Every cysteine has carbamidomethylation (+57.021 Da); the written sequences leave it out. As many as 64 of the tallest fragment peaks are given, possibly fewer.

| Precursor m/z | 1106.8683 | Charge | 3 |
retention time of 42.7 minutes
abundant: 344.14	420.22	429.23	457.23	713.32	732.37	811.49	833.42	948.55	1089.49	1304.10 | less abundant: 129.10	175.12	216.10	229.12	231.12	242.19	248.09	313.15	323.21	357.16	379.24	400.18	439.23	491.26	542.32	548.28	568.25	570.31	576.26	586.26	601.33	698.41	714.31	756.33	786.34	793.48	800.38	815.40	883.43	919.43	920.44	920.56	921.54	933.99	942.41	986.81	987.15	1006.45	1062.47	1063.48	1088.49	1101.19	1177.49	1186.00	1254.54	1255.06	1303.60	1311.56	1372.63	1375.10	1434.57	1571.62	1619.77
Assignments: 248.09 y2 +ND; 576.26 y6; 713.32 y7 +H; 883.43 y9 +AV; 786.34 y15 2+; 229.12 b2 +ID; 344.14 b3 +D; 457.23 b4 +L; 570.31 b5 +I; 698.41 b6 +K; 811.49 b7 +L; 948.55 b8 +H; 793.48 b7-H2O; 933.99 b16-H2O 2+; 429.23 a4; 542.32 a5; 920.56 a8; 1101.19 prec-NH3 3+; 216.10 internal SGA; 379.24 internal KLH
Proposed sequence: IDDLIKLHPESKDDKHGSYEDAVHSGALND (0.90)
PTMs: none
Molecular formula: C142H220N40O52
Calculated mass: 3317.5800 Da
Mass error: +0.9 ppm
Backbone bonds with an ion: 12 of 29
Protein: T-complex protein 1 subunit alpha (TCP1, P17987)
Position in protein: 527-556
Neutral mass: 3317.583 Da

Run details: The material is from Homo sapiens. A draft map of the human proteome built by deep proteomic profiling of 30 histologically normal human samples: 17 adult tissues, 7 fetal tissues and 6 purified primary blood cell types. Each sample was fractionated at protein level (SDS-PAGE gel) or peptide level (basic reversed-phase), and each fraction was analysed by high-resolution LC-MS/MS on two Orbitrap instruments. Conditions of this sample: clinical group: histologically normal; time: fetal; material: liver; extract: basic reversed-phase peptide fractionation; method: basic reversed-phase fractionation, LTQ Orbitrap Elite; fraction: 06. Fragmentation type: HCD.